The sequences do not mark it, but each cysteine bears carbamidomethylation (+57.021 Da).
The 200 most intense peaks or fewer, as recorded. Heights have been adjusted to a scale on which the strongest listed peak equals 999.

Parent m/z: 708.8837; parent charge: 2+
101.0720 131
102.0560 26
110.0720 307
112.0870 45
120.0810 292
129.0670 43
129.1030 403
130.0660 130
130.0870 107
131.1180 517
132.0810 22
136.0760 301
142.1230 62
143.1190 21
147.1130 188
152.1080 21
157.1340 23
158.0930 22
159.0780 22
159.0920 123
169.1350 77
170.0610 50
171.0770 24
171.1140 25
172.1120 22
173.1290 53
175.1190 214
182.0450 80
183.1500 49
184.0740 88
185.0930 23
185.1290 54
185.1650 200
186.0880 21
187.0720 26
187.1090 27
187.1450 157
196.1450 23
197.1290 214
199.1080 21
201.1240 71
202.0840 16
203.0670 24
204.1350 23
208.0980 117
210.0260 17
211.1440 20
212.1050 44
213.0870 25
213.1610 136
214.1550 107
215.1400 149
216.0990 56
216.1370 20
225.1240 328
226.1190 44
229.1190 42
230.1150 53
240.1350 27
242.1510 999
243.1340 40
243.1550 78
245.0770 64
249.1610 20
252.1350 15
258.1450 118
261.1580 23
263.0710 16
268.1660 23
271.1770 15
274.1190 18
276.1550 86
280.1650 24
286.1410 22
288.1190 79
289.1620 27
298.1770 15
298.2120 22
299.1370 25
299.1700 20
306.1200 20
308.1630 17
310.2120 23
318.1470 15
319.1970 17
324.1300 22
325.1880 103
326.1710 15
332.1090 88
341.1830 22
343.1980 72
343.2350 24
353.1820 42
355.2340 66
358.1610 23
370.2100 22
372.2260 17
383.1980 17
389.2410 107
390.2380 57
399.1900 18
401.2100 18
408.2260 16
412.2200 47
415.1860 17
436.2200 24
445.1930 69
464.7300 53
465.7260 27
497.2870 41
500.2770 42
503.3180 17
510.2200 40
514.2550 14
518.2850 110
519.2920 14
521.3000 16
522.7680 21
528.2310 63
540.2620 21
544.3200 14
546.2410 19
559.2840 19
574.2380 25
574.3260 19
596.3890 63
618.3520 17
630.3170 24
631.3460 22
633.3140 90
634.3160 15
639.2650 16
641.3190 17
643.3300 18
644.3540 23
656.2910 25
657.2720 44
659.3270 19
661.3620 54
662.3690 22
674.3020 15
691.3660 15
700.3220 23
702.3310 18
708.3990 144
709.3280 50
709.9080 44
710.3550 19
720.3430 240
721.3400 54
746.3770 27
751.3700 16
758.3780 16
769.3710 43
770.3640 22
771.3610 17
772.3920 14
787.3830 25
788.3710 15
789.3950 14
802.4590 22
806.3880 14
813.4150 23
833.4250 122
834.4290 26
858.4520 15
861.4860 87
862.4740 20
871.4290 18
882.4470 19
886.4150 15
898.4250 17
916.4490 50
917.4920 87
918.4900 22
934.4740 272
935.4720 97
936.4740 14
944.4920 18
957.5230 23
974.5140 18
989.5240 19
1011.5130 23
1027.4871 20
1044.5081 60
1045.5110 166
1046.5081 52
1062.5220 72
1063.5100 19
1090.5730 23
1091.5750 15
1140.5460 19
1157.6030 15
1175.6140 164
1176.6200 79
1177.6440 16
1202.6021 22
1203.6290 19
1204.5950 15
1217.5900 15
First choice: LQIQTLSDELEK
Confidence: 99%
Other candidates: n/a
Error: +1.5 ppm
Explained intensity: 41%
Source protein: TPR domain-containing protein (NCU09382, Q7SCW2)
Position in protein: 141-152
Neutral mass: 1415.753 Da
Order not shown by the fragments: L1-Q2
Fragment matches: 101.07 [immonium Q], 102.06 [immonium E], 129.10 [y1-H2O], 130.09 [y1-NH3], 147.11 [y1], 214.16 [a2], 225.12 [b2-NH3], 242.15 [b2], 243.16 [b2 isotope], 258.15 [y2-H2O], 276.16 [y2], 325.19 [internal-IQT-H2O], 332.11 [internal-SDE], 343.20 [internal-IQT], 355.23 [b3], 358.16 [internal-DEL], 370.21 [internal-QIQ], 389.24 [y3], 445.19 [internal-LSDE], 500.28 [y4-H2O], 518.29 [y4], 519.29 [y4 isotope], 522.77 [y9-H2O^2], 633.31 [y5], 634.32 [y5 isotope], 643.33 [y11-H2O^2], 702.33 [y6-H2O], 720.34 [y6], 721.34 [y6 isotope], 833.43 [y7], 834.43 [y7 isotope], 882.45 [b8-NH3], 916.45 [y8-H2O], 934.47 [y8], 935.47 [y8 isotope], 936.47 [y8 2nd isotope], 1011.51 [b9-NH3], 1044.51 [y9-H2O], 1045.51 [y9-NH3], 1046.51 [y9-NH3 isotope], 1062.52 [y9], 1157.60 [y10-H2O], 1175.61 [y10], 1176.62 [y10 isotope]

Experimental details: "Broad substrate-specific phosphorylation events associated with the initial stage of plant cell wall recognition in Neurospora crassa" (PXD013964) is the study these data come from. Taxonomy: Neurospora crassa. Experimental condition: strain: FGSC 2489; genotype: wild type; medium: Vogel's salts, pre-grown on 2% sucrose; treatment: D-xylose; dose: 2 mM; time: 2 minute. The digest was prepared with trypsin. Spectra from Q Exactive.